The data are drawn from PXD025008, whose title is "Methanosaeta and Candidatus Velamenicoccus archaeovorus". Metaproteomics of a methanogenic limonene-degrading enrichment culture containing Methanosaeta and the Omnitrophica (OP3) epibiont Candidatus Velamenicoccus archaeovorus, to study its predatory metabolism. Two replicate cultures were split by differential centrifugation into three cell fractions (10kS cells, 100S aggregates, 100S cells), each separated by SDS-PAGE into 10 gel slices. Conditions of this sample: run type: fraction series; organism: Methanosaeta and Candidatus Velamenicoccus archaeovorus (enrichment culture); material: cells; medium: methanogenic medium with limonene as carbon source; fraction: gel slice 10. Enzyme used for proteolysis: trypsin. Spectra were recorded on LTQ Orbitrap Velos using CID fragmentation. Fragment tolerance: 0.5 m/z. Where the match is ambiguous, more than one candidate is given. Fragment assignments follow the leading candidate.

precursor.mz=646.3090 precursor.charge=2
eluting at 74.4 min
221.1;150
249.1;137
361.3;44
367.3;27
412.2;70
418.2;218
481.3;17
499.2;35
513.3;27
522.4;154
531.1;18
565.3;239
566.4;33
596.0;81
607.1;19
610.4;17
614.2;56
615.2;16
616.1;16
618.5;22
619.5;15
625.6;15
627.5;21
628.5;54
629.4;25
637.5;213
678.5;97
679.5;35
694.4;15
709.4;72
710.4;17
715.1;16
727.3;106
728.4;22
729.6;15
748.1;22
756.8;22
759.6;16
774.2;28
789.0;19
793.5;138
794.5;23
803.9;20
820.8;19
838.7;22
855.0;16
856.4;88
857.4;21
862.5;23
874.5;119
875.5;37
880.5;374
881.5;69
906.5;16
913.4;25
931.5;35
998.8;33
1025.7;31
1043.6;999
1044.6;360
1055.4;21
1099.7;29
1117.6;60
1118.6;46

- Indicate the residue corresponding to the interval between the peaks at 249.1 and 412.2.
  They sit 163.1 apart, and that matches tyrosine (Y) (residue mass 163.1).

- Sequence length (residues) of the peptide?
  Peptide length = 10 residues.

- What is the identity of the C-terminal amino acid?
  That is arginine (R).

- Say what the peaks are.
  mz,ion
361.3,y2 +WR
418.2,y3 +G
565.3,y4 +F
678.5,y5 +L
793.5,y6 +D
880.5,y7 +S
1043.6,y8 +Y
522.4,y8++
596.0,y9++ +F
249.1,b2 +TF
412.2,b3 +Y
499.2,b4 +S
614.2,b5 +D
727.3,b6 +L
874.5,b7 +F
931.5,b8 +G
1117.6,b9 +W
862.5,y7-H2O
481.3,b4-H2O
709.4,b6-H2O
856.4,b7-H2O
913.4,b8-H2O
221.1,a2
637.5,p-H2O++
566.4,y4 isotope
615.2,b5 isotope
679.5,y5 isotope
710.4,b6-H2O isotope
728.4,b6 isotope
794.5,y6 isotope
857.4,b7-H2O isotope
875.5,b7 isotope
881.5,y7 isotope
1044.6,y8 isotope
1118.6,b9 isotope

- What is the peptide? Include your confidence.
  {"TFYSDLFGWR": "99%"}

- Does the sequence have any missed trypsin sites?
  The peptide contains none.